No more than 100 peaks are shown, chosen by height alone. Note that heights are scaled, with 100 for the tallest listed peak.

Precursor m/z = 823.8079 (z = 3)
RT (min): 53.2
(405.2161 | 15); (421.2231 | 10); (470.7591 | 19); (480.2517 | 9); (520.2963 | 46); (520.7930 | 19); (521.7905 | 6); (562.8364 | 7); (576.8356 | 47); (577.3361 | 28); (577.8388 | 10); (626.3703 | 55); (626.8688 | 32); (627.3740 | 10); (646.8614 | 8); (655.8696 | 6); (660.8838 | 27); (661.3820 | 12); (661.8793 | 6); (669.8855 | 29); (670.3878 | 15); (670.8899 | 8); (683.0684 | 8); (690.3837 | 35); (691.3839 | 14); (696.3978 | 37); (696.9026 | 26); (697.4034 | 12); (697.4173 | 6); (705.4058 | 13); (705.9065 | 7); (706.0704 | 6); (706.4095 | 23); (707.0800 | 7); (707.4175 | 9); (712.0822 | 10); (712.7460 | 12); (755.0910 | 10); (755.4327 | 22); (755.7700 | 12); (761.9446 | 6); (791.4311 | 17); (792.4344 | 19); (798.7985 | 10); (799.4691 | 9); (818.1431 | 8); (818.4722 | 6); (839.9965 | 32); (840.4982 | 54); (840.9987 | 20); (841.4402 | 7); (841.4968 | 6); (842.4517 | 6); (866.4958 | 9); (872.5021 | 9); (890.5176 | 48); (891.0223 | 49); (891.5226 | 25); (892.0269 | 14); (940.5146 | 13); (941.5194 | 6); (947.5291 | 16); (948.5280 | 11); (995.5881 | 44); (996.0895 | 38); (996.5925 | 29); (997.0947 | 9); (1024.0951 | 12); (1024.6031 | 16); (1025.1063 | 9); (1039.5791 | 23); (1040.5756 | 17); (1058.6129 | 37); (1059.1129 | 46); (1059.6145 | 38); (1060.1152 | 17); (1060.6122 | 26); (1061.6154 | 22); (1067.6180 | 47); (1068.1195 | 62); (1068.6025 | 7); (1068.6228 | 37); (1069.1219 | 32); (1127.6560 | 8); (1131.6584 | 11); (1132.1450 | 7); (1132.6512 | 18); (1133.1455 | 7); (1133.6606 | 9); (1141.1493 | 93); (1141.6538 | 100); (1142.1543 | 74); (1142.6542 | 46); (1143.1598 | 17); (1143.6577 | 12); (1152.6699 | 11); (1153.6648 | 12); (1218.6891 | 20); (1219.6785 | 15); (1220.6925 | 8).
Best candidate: ASKPTLNEVVIVSAIRTPIGSFLG [99%]
Mods: none; Formula: C112H189N29O33; Mass error: +0.7 ppm; Cleavages seen: 14 of 23; Protein: Acetyl-CoA acetyltransferase, mitochondrial (Acat1, Q8QZT1); Precursor neutral mass: 2468.402 Da; Order taken from the database: A1-E8, P18-I19, L23-G24
Ion assignments: 480.2517: y5 | 690.3837: y7 | 791.4311: y8 | 947.5291: y9 | 1131.6584: y11 | 1218.6891: y12 | 841.4402: b8 | 421.2231: b8^2 | 940.5146: b9 | 470.7591: b9^2 | 1039.5791: b10 | 520.2963: b10^2 | 1152.6699: b11 | 576.8356: b11^2 | 626.3703: b12^2 | 669.8855: b13^2 | 705.4058: b14^2 | 761.9446: b15^2 | 839.9965: b16^2 | 890.5176: b17^2 | 995.5881: b19^2 | 1024.0951: b20^2 | 1067.6180: b21^2 | 1141.1493: b22^2 | 405.2161: y4-H2O | 660.8838: b13-H2O^2 | 696.3978: b14-H2O^2 | 1058.6129: b21-H2O^2 | 1132.1450: b22-H2O^2 | 1132.6512: b22-NH3^2 | 818.1431: prec-NH3^3 | 520.7930: b10^2 M+1 | 577.3361: b11^2 M+1 | 577.8388: b11^2 M+2 | 626.8688: b12^2 M+1 | 627.3740: b12^2 M+2 | 661.3820: b13-H2O^2 M+1 | 661.8793: b13-H2O^2 M+2 | 670.3878: b13^2 M+1 | 670.8899: b13^2 M+2 | 691.3839: y7 M+1 | 696.9026: b14-H2O^2 M+1 | 697.4034: b14-H2O^2 M+2 | 705.9065: b14^2 M+1 | 818.4722: prec-NH3^3 M+1 | 840.4982: b16^2 M+1 | 840.9987: b16^2 M+2 | 841.4968: b16^2 M+3 | 891.0223: b17^2 M+1 | 891.5226: b17^2 M+2 | 892.0269: b17^2 M+3 | 941.5194: b9 M+1 | 948.5280: y9 M+1 | 996.0895: b19^2 M+1 | 996.5925: b19^2 M+2 | 997.0947: b19^2 M+3 | 1024.6031: b20^2 M+1 | 1025.1063: b20^2 M+2 | 1040.5756: b10 M+1 | 1059.1129: b21-H2O^2 M+1 | 1059.6145: b21-H2O^2 M+2 | 1060.1152: b21-H2O^2 M+3 | 1068.1195: b21^2 M+1 | 1068.6228: b21^2 M+2 | 1069.1219: b21^2 M+3 | 1133.1455: b22-NH3^2 M+1 | 1141.6538: b22^2 M+1 | 1142.1543: b22^2 M+2 | 1142.6542: b22^2 M+3 | 1153.6648: b11 M+1

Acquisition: The biological source of the sample is Mus musculus. Sample conditions: material: liver; extract: endogenous peptide extract. The peptides went into the measurement without being digested by a protease. MS used: timsTOF HT.